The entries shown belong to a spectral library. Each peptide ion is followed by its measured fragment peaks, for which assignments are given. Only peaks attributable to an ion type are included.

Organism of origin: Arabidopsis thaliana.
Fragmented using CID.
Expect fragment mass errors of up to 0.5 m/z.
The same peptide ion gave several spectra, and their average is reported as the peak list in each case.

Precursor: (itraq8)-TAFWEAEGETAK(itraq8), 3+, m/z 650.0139
451.39 100 y1
477.44 8 b2
522.41 42 y2
624.50 21 b3
625.51 7 b3 isotope
713.84 43 b10(2+)
727.71 3 y10-H2O(2+)
735.57 6 y4-NH3
752.56 7 y4
753.57 3 y4 isotope
791.50 19 y5-H2O
809.51 11 y5
810.59 15 b4
811.53 8 b4 isotope
920.54 7 y6-H2O
939.58 18 b5
940.55 9 b5 isotope
1139.70 20 b7
Confidence: very strong

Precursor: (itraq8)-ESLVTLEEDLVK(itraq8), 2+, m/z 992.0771
434.36 23 b1 or y1-NH3
451.35 80 y1
452.37 12 y1 isotope
550.38 16 y2
616.38 19 b3-H2O
634.41 29 b3
663.59 55 y3
664.51 13 y3 isotope
733.54 53 b4
734.49 17 b4 isotope
778.39 22 y4
779.47 12 y4 isotope
816.53 28 b5-H2O
834.50 22 b5
907.51 18 y5
947.58 26 b6
982.93 31 precursor-H2O(2+)
1018.56 12 y6-H2O
1036.59 24 y6
1076.49 42 b7
1077.62 16 b7 isotope
1149.63 14 y7
1205.62 23 b8
1250.70 42 y8
1251.68 32 y8 isotope
1320.69 81 b9
1321.75 40 b9 isotope
1349.78 17 y9
1350.85 15 y9 isotope
1433.74 42 b10
1434.82 17 b10 isotope
1531.85 20 y11-H2O
1532.95 100 b11
1533.85 39 b11 isotope
1550.00 40 y11
1550.90 28 y11 isotope
Confidence: very strong

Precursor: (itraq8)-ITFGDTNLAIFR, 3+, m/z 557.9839
322.18 24 y2
435.37 30 y3
436.33 9 y3 isotope
501.35 12 b2-H2O
506.45 35 y4
518.30 7 b7-H2O(2+)
519.39 15 b2
574.97 8 b8-H2O(2+)
583.74 56 b8(2+)
619.40 100 y5
749.46 16 b11(2+)
Confidence: very strong